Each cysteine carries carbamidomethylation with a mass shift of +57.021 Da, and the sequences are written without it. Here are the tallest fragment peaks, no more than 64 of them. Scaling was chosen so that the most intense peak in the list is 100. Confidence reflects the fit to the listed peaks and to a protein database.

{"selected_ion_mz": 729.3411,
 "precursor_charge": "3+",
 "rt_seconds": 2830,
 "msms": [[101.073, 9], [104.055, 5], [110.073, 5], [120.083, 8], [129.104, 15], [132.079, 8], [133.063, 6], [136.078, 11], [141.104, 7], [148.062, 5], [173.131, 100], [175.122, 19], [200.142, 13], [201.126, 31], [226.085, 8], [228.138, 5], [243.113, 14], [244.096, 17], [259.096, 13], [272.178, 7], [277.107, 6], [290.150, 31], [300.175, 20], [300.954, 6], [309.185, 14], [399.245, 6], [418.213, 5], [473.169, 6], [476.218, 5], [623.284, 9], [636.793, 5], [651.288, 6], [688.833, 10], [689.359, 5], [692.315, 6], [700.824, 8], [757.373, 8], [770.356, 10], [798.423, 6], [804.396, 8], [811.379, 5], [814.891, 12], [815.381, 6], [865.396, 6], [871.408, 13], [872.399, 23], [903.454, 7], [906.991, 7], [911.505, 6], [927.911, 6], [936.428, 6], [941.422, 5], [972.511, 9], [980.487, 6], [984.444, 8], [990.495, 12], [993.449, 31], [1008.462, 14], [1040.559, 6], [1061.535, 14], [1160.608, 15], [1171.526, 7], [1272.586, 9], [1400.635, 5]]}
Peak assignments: 175.122 (y1 +R), 290.150 (y2 +D), 476.218 (y4 +AD), 623.284 (y5 +F), 770.356 (y6 +F), 871.408 (y7 +T), 1008.462 (y8 +H), 1171.526 (y9 +Y), 1272.586 (y10 +T), 636.793 (y10++), 1400.635 (y11 +Q), 700.824 (y11++), 757.373 (y12++ +I), 814.891 (y13++ +D), 872.399 (y14++ +D), 936.428 (y15++ +Q), 993.449 (y16++ +N), 201.126 (b2 +TV), 692.315 (y11-NH3++), 927.911 (y15-NH3++), 984.444 (y16-H2O++), 173.131 (a2), 243.113 (int. NQ), 244.096 (int. QD), 473.169 (int. NQDD), 101.073 (imm Q), 110.073 (imm H), 120.083 (imm F), 136.078 (imm Y)
Peptide candidates:
#1 TVNQDDIQTYHTFFADDR, very strong, 99%
Modified residues: none | Formula: C95H136N26O34 | Monoisotopic mass: 2184.9712 Da | Mass error: +13.8 ppm | Cleavages seen: 15 of 17 | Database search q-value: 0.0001 | Observed mass: 2185.001 Da

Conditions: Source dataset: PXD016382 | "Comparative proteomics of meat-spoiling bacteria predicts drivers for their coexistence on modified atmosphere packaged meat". Recorded for this sample: material: bacterial cells; medium: meat simulation medium; time: exponential growth phase. Enzyme: trypsin. Acquisition details: instrument Q Exactive HF-X, fragmentation HCD.